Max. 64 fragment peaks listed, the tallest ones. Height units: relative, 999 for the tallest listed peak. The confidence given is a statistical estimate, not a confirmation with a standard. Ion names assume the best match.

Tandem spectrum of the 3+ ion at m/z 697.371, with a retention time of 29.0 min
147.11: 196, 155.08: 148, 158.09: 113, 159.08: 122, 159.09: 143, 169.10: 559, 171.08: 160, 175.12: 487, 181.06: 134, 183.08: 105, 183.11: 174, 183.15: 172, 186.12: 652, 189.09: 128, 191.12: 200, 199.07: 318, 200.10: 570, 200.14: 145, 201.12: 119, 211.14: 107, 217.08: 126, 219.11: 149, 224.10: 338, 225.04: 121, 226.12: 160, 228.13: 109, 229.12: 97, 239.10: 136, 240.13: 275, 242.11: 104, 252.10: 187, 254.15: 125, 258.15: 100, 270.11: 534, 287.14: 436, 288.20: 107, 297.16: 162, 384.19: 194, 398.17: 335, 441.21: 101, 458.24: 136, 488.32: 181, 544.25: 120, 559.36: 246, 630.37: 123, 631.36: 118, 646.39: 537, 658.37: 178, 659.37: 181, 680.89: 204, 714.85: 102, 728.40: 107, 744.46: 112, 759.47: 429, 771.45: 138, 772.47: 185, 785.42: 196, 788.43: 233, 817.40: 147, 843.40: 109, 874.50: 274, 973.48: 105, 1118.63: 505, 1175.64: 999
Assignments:
- 175.12: y1+
- 288.20: y2+
- 488.32: y4+
- 559.36: y5+
- 646.39: y6+
- 759.47: y7+
- 874.50: y8+
- 1118.63: y10+
- 1175.64: y11+
- 680.89: y12++
- 788.43: y15++
- 217.08: b2+
- 458.24: b9++
- 158.09: y1-NH3+
- 199.07: b2-H2O+
- 270.11: b3-H2O+
- 398.17: b4-H2O+
- 189.09: a2+
- 155.08: int GP
- 159.08: int SA
- 183.11: int LS-H2O
- 200.10: int AQ
- 200.14: int QV-CO
- 201.12: int LS
- 228.13: int QV
- 229.12: int DL
- 287.14: int SAQ
Interpretation: ESAQVSGAK[+57.0215]GPFDLSASLLR, good, 90%
Monoisotopic mass: 2089.0804 Da; Matched intensity: 55%; Bond coverage: 12 of 19; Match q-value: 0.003; Source protein: Putative Vitamin B12 transporter BtuB (NITMOv2_1830, A0A0K2GBC1); Species: Nitrospira moscoviensis; Stretches of unproven order: E1-S2, A3-V5, S6-A8, P11-F12, S17-L18

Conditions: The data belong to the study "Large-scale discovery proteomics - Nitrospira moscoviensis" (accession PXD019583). Origin (species): Nitrospira moscoviensis. Sample details: strain: M-1; genome: NZ_CP011801.1; material: cells; medium: NOB mineral salts medium with nitrite; setting: membrane bioreactor, steady state; extract: membrane protein fraction (DDM solubilised). The protease used was trypsin. Run on Q Exactive.